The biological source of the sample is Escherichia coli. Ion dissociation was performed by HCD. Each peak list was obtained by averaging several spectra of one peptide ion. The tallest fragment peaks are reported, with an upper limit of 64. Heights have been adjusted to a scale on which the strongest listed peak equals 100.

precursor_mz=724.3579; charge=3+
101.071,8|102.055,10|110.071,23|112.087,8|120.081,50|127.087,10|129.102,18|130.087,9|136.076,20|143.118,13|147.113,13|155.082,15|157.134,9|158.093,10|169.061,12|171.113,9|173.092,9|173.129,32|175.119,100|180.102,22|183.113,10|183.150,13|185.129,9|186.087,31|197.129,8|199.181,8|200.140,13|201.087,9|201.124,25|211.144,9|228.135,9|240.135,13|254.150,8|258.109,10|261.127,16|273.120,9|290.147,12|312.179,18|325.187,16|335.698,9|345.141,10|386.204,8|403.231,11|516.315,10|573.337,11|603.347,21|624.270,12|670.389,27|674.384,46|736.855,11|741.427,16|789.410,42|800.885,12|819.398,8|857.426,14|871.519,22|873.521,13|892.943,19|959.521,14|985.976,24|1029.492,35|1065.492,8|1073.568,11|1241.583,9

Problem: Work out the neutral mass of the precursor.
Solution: With 1.00728 as the proton mass, (m/z − 1.00728) × 3 = 2170.052 Da.

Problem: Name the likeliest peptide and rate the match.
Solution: LSGEALQGTEGFGIDASILDR with a sodium ion in place of a proton (+21.982 Da) (unlocalised), confident

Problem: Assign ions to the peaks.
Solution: 175.119: y1, 120.081: imm F, 674.384: y6, 789.410: y7, 1029.492: y20²⁺, 173.129: a2, 186.087: int. QG, 201.124: b2, 985.976: y19²⁺, 603.347: y5, 892.943: y17²⁺, 959.521: y9, 143.118: int. GI-CO, 240.135: b3-H2O, 290.147: y2, 800.885: y15²⁺, 403.231: y3, 736.855: y14²⁺, 158.093: y1-NH3, 183.113: b2-H2O, 516.315: y4, 102.055: imm E, 345.141: int. SGEA, 258.109: int. GEA, 157.134: int. AL-CO, 273.120: y2-NH3, 201.087: int. EA, 171.113: int. GI, 173.092: int. EA-CO, 185.129: int. AL, 1065.492: b11, 112.087: imm R-NH3, 101.071: imm Q, 386.204: y3-NH3

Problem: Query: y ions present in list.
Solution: y1, y2, y3, y4, y5, y6, y7, y9, y14, y15, y17, y19 and y20.

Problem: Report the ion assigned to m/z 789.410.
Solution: m/z 789.410 = y7; the last 7 residues (DASILDR), charge 1+.

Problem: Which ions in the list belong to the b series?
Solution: b2 and b11.